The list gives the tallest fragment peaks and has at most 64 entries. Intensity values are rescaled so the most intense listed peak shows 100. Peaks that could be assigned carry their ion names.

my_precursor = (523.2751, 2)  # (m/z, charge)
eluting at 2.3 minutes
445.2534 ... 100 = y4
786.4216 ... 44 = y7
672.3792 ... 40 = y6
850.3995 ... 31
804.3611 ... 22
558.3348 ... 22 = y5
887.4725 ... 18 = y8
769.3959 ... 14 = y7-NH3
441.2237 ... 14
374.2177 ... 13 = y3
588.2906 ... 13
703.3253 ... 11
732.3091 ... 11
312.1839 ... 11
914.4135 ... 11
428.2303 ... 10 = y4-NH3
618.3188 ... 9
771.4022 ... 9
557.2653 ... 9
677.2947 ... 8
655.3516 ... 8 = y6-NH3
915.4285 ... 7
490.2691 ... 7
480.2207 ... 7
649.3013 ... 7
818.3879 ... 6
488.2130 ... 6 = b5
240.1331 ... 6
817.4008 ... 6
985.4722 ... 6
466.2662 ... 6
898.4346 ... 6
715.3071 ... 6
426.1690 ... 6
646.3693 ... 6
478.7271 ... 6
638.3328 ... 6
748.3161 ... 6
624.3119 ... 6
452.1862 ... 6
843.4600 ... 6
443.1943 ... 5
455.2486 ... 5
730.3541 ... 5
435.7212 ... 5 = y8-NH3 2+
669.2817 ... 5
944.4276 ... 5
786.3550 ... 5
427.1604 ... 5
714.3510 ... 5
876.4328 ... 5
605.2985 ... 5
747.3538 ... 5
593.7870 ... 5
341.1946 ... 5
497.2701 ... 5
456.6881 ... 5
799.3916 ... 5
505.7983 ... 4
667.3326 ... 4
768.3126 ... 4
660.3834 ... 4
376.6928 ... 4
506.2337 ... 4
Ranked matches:
1) SATNNIAQAR [99%]
Mods: none | Chemical formula: C41H72N16O16 | Error: +4.2 ppm | Backbone bonds with an ion: 6 of 9 | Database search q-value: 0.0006 | Protein match: Guanine nucleotide-binding protein G(I)/G(S)/G(O) subunit gamma-7 (GNG7, O60262) | Residues the ladder does not order: S1-A2, Q8-R10

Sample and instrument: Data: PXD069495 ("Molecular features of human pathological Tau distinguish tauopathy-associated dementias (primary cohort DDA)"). The origin of the sample is Homo sapiens. The sample: material: cerebral cortex; clinical group: Alzheimer disease; extract: sarkosyl-insoluble fraction. Digestion enzyme: trypsin. Data were collected on timsTOF Pro.